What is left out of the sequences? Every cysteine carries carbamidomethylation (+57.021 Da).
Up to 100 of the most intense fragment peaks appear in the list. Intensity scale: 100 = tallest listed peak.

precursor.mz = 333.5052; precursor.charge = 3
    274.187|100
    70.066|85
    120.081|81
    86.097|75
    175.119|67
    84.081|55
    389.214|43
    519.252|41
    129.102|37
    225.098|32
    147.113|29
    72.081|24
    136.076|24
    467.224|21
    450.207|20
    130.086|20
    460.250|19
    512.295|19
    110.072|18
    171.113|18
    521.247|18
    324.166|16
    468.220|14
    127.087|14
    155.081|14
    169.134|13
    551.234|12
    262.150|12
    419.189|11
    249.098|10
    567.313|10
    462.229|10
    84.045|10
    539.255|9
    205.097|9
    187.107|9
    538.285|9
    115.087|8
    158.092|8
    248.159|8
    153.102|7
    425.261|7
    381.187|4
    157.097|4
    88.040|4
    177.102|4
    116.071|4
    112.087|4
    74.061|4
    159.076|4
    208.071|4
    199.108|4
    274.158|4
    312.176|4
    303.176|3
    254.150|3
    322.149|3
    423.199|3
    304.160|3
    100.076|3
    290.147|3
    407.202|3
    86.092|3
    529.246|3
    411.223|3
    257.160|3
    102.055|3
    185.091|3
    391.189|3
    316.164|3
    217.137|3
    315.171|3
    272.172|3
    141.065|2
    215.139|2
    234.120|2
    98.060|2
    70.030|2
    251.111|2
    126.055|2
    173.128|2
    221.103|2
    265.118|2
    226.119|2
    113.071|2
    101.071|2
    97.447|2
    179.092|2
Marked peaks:
- 72.081: imm V
- 88.040: imm D
- 110.072: imm H
- 112.087: imm R-NH3
- 158.092: y1-NH3
- 175.119: y1
- 225.098: b2
- 257.160: y2-NH3
- 274.187: y2
- 324.166: b3
- 381.187: b4
- 389.214: y3
- 450.207: b5-H2O
- 460.250: y4
- 468.220: b5
- 521.247: b6-H2O
- 539.255: b6
Best hit: SHVGSAADVR (99%)
Theoretical neutral mass: 997.4941 Da | Error: -0.3 ppm | Backbone bonds with an ion: 8 of 9 | From protein: Liprin-alpha 4 (Ppfia4, B8QI36) | Protein positions: 484-493 | Protein's organism: Mus musculus | Order not shown by the fragments: S1-H2

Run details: The sample was prepared from Mus musculus. Sample conditions: material: whole brain lysate immunoprecipitate; treatment: control IgG IP; extract: gel plug in-gel tryptic digest. Protease for the digest: trypsin. The spectra were recorded on Q Exactive Plus.